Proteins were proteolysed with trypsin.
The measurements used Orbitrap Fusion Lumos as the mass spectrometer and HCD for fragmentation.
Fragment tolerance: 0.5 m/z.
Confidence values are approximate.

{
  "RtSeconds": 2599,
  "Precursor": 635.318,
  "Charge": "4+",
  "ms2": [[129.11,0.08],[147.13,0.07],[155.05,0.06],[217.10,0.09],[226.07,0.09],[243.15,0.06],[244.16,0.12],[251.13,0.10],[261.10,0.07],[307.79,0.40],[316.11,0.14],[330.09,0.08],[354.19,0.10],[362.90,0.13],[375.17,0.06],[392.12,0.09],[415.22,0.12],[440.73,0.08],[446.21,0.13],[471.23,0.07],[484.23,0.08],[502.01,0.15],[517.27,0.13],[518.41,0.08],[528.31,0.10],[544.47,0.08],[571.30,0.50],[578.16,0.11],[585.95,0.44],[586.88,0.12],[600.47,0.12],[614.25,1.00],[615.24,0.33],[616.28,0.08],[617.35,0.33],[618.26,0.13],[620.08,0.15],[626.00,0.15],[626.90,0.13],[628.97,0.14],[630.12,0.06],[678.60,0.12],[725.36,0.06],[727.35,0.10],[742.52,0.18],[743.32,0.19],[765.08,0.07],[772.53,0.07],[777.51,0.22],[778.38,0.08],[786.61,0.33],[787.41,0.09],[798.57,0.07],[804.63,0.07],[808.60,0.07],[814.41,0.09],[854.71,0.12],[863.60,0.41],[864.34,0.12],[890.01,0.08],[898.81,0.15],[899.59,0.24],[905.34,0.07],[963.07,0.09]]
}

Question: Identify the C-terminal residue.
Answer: That is arginine (R).

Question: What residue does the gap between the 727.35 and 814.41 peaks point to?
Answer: Here the gap is 87.06, a match for serine (S) with its residue mass of 87.03.

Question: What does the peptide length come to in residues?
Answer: Its length is 25 residues.

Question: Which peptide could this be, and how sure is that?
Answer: RPEATTASKEQGVESPGAQPASSPR
ID confidence: 99%
Other candidates: nothing close

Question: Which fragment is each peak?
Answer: 129.11 (a1) | 226.07 (a2) | 307.79 (y6++) | 446.21 (y4) | 484.23 (y10++) | 517.27 (y5) | 600.47 (b11++) | 614.25 (y6) | 615.24 (y6 13C) | 628.97 (b12++) | 678.60 (b13++) | 727.35 (b7) | 742.52 (y7) | 743.32 (b14++) | 777.51 (b15-H2O++) | 786.61 (b15++) | 814.41 (b8) | 863.60 (b17++) | 890.01 (b18-H2O++) | 898.81 (b18++) | 963.07 (b19++)

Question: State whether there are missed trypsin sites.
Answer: Yes: after K9 (1 in all).

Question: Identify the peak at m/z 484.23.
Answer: For m/z 484.23, the assignment is y10++: the last 10 residues (PGAQPASSPR), charge 2+.

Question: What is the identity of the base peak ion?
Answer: What appears at m/z 614.25 is y6, namely the last 6 residues (PASSPR), charge 1+.